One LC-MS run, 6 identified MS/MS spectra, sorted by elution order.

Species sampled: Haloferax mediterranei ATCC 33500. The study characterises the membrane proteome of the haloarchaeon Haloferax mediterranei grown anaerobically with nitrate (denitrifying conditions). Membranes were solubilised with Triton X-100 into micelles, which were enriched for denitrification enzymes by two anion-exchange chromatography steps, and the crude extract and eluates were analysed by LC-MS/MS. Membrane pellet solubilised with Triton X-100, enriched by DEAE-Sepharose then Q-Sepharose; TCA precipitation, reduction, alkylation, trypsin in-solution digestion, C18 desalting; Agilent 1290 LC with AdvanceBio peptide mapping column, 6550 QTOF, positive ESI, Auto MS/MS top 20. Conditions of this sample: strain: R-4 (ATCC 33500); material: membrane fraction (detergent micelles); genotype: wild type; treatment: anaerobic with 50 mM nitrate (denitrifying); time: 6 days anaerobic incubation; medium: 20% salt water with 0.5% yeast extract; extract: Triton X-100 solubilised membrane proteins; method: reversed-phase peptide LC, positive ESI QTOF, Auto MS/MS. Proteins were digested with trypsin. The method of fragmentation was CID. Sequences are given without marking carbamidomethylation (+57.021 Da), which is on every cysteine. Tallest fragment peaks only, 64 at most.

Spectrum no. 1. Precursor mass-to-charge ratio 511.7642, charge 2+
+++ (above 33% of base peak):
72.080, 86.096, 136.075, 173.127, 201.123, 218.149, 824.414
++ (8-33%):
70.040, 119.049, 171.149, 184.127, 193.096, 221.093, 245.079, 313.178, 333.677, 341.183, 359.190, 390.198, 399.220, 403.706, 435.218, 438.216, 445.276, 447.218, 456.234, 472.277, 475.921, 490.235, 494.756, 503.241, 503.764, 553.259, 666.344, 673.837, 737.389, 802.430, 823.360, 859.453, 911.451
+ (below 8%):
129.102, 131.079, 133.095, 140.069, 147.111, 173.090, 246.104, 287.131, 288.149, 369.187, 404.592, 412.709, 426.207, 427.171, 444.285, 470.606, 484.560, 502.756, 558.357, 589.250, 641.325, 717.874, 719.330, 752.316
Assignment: YGDEIQVAK
Estimated confidence: firm, 99%
Not ruled out: n/a
Error: +5.7 ppm
From protein: DNA-directed RNA polymerase (rpoB'', I3R1G0)
Organism: Haloferax mediterranei
Order not shown by the fragments: D3-E4, Q6-V7
Assigned peaks:
- imm V, 72.080
- imm L/I, 86.096
- y1-H2O+, 129.102
- imm Y, 136.075
- y1+, 147.111
- a2+, 193.096
- y2-NH3+, 201.123
- y2+, 218.149
- b2+, 221.093
- y4+, 445.276
- precursor-H2O++, 502.756
- precursor-NH3++, 503.241
- y5+, 558.357
- y7+, 802.430
- y8+, 859.453

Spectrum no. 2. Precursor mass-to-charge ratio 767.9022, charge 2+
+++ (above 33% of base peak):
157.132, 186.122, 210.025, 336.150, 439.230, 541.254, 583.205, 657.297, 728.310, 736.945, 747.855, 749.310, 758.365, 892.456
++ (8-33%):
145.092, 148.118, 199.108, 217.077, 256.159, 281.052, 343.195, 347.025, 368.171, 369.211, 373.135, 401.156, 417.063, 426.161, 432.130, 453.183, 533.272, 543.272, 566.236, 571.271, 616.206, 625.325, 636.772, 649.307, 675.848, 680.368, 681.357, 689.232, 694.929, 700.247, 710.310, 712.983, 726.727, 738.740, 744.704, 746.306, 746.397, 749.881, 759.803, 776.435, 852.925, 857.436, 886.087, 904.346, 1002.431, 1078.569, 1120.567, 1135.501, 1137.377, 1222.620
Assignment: LAAGSGSVSLEDTSIK
Estimated confidence: good, 90%
Not ruled out: n/a
Error: +0.8 ppm
From protein: Flagellin (flgB2, I3R3X2)
Organism: Haloferax mediterranei
Order not shown by the fragments: L1-A2, A3-G4, S5-G6, S7-V8, S9-K16
Assigned peaks:
- a2+, 157.132
- b6-H2O+, 439.230
- b8-H2O+, 625.325
- y14++, 675.848
- y8+, 892.456
- y10+, 1078.569
- y12+, 1222.620

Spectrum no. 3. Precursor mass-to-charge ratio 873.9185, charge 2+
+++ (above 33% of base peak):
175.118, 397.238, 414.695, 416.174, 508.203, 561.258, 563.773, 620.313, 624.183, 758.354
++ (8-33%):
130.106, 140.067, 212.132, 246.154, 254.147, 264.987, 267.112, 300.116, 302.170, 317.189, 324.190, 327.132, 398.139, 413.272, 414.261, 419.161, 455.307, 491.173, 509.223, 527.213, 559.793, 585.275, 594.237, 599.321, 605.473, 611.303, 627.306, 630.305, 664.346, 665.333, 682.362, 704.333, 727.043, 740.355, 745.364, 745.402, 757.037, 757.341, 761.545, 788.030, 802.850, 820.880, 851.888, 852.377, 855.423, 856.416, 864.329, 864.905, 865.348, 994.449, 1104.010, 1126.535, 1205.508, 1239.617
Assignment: AADSYLDHESVIEAAR
Estimated confidence: good, 90%
Not ruled out: n/a
Error: +0.2 ppm
From protein: Propionyl-CoA carboxylase, biotin carboxylase and biotin-carboxyl carrier subunit (pccA, I3R7G3)
Organism: Haloferax mediterranei
Order not shown by the fragments: A1-D3, S4-Y5, D7-E9, S10-E13
Assigned peaks:
- y1+, 175.118
- y2+, 246.154
- y3+, 317.189
- b4-H2O+, 327.132
- b5+, 508.203
- y10++, 563.773
- y11-H2O++, 611.303
- y11++, 620.313
- y13++, 745.364
- y7+, 745.402
- precursor-H2O++, 864.905
- y10+, 1126.535
- y11+, 1239.617

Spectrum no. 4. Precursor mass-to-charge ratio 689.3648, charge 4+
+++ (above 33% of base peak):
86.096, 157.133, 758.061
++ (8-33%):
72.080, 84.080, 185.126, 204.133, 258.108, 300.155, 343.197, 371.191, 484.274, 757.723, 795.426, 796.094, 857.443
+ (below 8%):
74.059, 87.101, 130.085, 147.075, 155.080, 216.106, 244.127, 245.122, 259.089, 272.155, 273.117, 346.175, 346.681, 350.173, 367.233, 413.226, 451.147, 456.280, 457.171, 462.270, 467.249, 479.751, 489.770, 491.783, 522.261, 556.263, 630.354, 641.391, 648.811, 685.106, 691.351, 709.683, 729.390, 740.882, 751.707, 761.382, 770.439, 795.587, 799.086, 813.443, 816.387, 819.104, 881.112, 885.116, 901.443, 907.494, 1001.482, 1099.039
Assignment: LADALSDEARPDAVAPLAAHEPVAAVGK
Estimated confidence: good, 90%
Not ruled out: n/a
Error: -1.7 ppm
From protein: DNA-binding protein (HFX_2883, I3R8J3)
Organism: Haloferax mediterranei
Order not shown by the fragments: S6-A15, P16-A18, P22-V26
Assigned peaks:
- imm V, 72.080
- y1++, 74.059
- imm K-NH3, 84.080
- imm L/I, 86.096
- y1-NH3+, 130.085
- a2+, 157.133
- b2+, 185.126
- y2+, 204.133
- int ADA, 258.108
- a3+, 272.155
- b3+, 300.155
- a4+, 343.197
- b4+, 371.191
- a5+, 456.280
- b5+, 484.274
- y10++, 489.770
- y13++, 630.354
- y7+, 641.391
- precursor-NH3++++, 685.106
- y23+++, 757.723
- y8+, 770.439
- y24+++, 795.426
- y25+++, 819.104
- y26+++, 857.443
- y27+++, 881.112
- y9+, 907.494

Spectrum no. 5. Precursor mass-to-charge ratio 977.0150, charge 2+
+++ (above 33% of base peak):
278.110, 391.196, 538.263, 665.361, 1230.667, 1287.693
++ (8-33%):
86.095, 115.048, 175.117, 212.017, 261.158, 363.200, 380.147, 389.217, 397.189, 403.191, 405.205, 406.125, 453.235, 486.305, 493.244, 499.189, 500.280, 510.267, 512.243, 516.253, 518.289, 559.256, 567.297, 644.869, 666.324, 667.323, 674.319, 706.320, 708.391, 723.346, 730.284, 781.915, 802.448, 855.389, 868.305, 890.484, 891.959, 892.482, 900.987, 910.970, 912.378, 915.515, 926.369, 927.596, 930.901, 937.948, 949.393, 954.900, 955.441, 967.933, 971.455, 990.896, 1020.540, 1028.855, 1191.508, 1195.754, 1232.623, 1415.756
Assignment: GGYLFQGPIQNLFLTER
Estimated confidence: firm, 99%
Not ruled out: n/a
Error: -0.1 ppm
From protein: Fe3+-hydroxamate ABC transporter substrate-binding protein (HFX_1529, I3R4S6)
Organism: Haloferax mediterranei
Order not shown by the fragments: P8-I9, N11-L12, T15-E16
Assigned peaks:
- imm L/I, 86.095
- b2+, 115.048
- y1+, 175.117
- int LF, 261.158
- b3+, 278.110
- a4+, 363.200
- int LFQ, 389.217
- b4+, 391.196
- y3+, 405.205
- y4-H2O+, 500.280
- a5+, 510.267
- y4+, 518.289
- b5+, 538.263
- y5+, 665.361
- b6+, 666.324
- b7-NH3+, 706.320
- y12++, 708.391
- b7+, 723.346
- y13++, 781.915
- y7+, 892.482
- y15-H2O++, 910.970
- y8+, 1020.540
- y10+, 1230.667
- y11+, 1287.693
- y12+, 1415.756

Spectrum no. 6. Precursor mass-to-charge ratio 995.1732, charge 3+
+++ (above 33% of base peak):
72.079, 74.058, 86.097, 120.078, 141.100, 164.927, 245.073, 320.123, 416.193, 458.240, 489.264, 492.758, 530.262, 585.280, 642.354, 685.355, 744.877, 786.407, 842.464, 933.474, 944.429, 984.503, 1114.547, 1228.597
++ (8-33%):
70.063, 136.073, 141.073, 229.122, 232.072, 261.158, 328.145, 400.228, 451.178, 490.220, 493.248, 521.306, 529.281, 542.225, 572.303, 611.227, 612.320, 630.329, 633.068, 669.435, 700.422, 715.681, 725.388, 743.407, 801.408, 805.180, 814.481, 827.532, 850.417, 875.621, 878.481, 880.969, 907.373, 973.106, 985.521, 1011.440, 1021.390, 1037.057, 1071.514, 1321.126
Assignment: ACIALTLVNDPDVLFLDEPTTGIDPAGR
Estimated confidence: good, 90%
Not ruled out: n/a
Error: -1.0 ppm
From protein: ABC transporter ATP-binding protein (abcA, I3R3B0)
Organism: Haloferax mediterranei
Order not shown by the fragments: A1-C2, I3-A4, N9-V13, F15-L16, D17-E18, P19-T20, G22-D24, P25-R28
Assigned peaks:
- imm P, 70.063
- imm V, 72.079
- imm L/I, 86.097
- imm F, 120.078
- b2+, 232.072
- y4+, 400.228
- b4+, 416.193
- int CIAL, 458.240
- int LFLD, 489.264
- y10++, 492.758
- b5+, 529.281
- int PDVLF, 572.303
- int PTTGID, 585.280
- b6-H2O+, 612.320
- b6+, 630.329
- y7+, 685.355
- b7-H2O+, 725.388
- b7+, 743.407
- y14++, 744.877
- y8+, 786.407
- y15++, 801.408
- a8+, 814.481
- b8+, 842.464
- y10+, 984.503
- y20++, 1071.514
- y12+, 1228.597